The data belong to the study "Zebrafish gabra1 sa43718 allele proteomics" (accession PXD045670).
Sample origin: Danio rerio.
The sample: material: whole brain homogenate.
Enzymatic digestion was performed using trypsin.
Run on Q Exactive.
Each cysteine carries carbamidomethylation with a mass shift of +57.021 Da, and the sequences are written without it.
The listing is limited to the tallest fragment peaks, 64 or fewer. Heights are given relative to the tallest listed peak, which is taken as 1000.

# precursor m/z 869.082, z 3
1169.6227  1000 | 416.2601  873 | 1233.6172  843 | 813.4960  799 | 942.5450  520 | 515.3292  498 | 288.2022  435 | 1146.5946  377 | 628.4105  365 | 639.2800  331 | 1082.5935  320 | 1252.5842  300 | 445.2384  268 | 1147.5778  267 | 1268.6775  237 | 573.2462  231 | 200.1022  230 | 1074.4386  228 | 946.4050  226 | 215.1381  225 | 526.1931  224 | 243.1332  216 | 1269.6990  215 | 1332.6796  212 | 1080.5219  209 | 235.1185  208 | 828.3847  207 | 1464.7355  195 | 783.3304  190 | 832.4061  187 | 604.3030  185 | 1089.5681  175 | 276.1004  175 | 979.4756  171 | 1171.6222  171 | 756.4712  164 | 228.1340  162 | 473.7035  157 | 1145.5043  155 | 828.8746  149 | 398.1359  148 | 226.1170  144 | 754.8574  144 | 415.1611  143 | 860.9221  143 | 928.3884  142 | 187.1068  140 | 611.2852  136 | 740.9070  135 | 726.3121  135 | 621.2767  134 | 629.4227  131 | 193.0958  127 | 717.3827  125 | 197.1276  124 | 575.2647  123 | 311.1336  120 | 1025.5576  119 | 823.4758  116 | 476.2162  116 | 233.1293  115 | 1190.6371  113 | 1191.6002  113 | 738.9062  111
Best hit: YSM[+15.9949]QLSGYQAQVSGM[+15.9949]EGQLVQLR (0.99)
Modifications: oxidation on M3 and oxidation on M15
Formula: C110H177N31O38S2
Monoisotopic mass: 2604.2312 Da
Explained intensity: 61%
Protein: Si:dkeyp-113d7.4 protein (krt1-19e, Q1JQ08)
Residues: 382-404
Precursor neutral mass: 2604.224 Da
Order taken from the database: Y1-M3, L22-R23
What each peak is: 288.20 [y2]; 416.26 [y3]; 515.33 [y4]; 628.41 [y5]; 756.47 [y6]; 813.50 [y7]; 942.55 [y8]; 1089.57 [y9]; 1146.59 [y10]; 1233.62 [y11]; 1332.68 [y12]; 398.14 [b3]; 526.19 [b4]; 639.28 [b5]; 726.31 [b6]; 783.33 [b7]; 946.41 [b8]; 1074.44 [b9]; 1145.50 [b10]; 1082.59 [y10-CH4SO]; 1169.62 [y11-CH4SO]; 621.28 [b5-H2O]; 928.39 [b8-H2O]; 611.29 [a5]; 187.11 [int(VS)]; 200.10 [int(QA)]; 228.13 [int(QV)]; 276.10 [int(M[+15.9949]Q)]; 476.22 [int(SM[+15.9949]QL)]